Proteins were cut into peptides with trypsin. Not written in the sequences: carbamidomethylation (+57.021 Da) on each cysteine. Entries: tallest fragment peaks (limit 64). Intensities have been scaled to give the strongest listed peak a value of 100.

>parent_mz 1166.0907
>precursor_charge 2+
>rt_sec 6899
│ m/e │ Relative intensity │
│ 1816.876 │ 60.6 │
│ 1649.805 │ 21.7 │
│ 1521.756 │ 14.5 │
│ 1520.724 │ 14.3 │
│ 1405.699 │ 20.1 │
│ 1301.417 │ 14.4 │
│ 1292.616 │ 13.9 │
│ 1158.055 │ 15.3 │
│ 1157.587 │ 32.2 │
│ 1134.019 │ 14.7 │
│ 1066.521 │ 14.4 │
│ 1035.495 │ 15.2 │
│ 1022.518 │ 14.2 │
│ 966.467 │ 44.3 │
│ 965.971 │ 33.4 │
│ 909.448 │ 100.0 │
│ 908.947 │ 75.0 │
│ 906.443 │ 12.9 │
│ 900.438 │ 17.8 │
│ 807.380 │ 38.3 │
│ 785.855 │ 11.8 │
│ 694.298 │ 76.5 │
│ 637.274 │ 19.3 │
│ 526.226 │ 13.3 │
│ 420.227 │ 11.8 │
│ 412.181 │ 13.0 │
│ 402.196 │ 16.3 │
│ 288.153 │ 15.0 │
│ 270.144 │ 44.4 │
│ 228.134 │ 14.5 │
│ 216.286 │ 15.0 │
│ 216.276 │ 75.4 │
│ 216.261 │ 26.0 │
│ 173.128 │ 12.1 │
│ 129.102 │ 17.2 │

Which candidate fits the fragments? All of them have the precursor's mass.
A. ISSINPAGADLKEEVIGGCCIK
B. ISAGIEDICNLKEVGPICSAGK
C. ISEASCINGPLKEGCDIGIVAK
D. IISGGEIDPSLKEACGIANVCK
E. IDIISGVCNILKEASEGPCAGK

Answer: A
The number of matched b and y ions is 14 for A, 0 for B, 1 for C, 0 for D and 0 for E.

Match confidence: 0.99
Fragment ions: 420.23 -> y3, 637.27 -> y5, 694.30 -> y6, 807.38 -> y7, 906.44 -> y8, 1035.50 -> y9, 1292.62 -> y11, 1405.70 -> y12, 1520.72 -> y13, 1816.88 -> y17, 908.95 -> y17^2+, 965.97 -> y18^2+, 1022.52 -> y19^2+, 288.15 -> b3, 129.10 -> y1-H2O, 900.44 -> y17-NH3^2+, 270.14 -> b3-H2O, 909.45 -> b10-NH3, 173.13 -> a2, 1157.59 -> precursor-NH3^2+, 228.13 -> IN internal, 402.20 -> SSIN internal, 412.18 -> PAGAD internal, 966.47 -> y18^2+ iso1